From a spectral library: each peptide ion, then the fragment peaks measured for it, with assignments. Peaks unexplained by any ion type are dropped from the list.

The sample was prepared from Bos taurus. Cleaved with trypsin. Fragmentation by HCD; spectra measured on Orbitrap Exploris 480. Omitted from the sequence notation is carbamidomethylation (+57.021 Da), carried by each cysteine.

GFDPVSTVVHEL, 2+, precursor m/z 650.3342
110.071 | 321 "H immonium"
120.081 | 1000 "F immonium"
177.102 | 786 "a2"
205.097 | 397 "b2"
320.124 | 174 "b3"
398.203 | 442 "y3"
490.773 | 157 "y9^2"
497.273 | 152 "y4"
784.420 | 519 "y7"
883.490 | 157 "y8"
980.543 | 322 "y9"
ID confidence: confident

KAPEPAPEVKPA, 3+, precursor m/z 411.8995
169.097 | 61 "y2-H2O"
183.113 | 41 "b2-NH3"
187.107 | 285 "y2"
200.139 | 62 "b2"
213.621 | 45 "b4^2"
262.147 | 48 "b5^2"
297.192 | 37 "b3"
298.139 | 64 "internal-APE"
311.681 | 27 "y6-H2O^2"
315.202 | 100 "y3"
320.687 | 391 "y6^2"
324.155 | 42 "internal-PEP"
326.171 | 275 "internal-PEV"
395.192 | 114 "internal-APEP"
398.239 | 31 "a4"
408.224 | 37 "b4-H2O"
409.208 | 98 "b4-NH3"
414.271 | 100 "y4"
426.234 | 1000 "b4"
454.266 | 153 "internal-PEVK"
523.286 | 29 "b5"
525.304 | 55 "y5-H2O"
543.314 | 88 "y5"
566.329 | 27 "a6"
594.324 | 69 "b6"
640.366 | 158 "y6"
ID confidence: confident

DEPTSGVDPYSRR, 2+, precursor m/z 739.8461
112.087 | 34 "R-NH3 immonium"
136.075 | 29 "Y immonium"
171.113 | 82 "internal-PT-CO"
175.119 | 262 "y1"
181.097 | 37 "internal-PT-H2O"
199.108 | 127 "internal-PT"
217.082 | 101 "a2"
245.077 | 96 "b2"
268.129 | 59 "internal-PTS-H2O"
286.139 | 35 "internal-PTS"
342.128 | 37 "b3"
343.160 | 29 "internal-PTSG"
359.156 | 59 "internal-SGVD"
442.229 | 38 "internal-PTSGV"
443.177 | 38 "b4"
475.247 | 40 "y8^2"
504.256 | 90 "internal-PYSR"
512.198 | 32 "b5-H2O"
518.763 | 49 "y9^2"
557.256 | 414 "internal-PTSGVD"
569.219 | 33 "b6-H2O"
608.808 | 56 "y11-H2O^2"
609.300 | 218 "y11-NH3^2"
617.812 | 933 "y11^2"
660.361 | 60 "y5-H2O"
661.342 | 230 "y5-NH3"
673.329 | 255 "y12-H2O^2"
678.368 | 1000 "y5"
682.334 | 722 "y12^2"
686.299 | 88 "b7"
730.843 | 139 "parent-H2O^2"
731.336 | 159 "parent-NH3^2"
776.369 | 90 "y6-NH3"
793.395 | 45 "y6"
801.327 | 71 "b8"
932.461 | 58 "y8-NH3"
949.489 | 30 "y8"
1019.491 | 101 "y9-NH3"
1036.514 | 44 "y9"
1120.538 | 62 "y10-NH3"
1137.566 | 29 "y10"
1217.589 | 40 "y11-NH3"
1234.619 | 26 "y11"
1304.577 | 35 "b12"
ID confidence: confident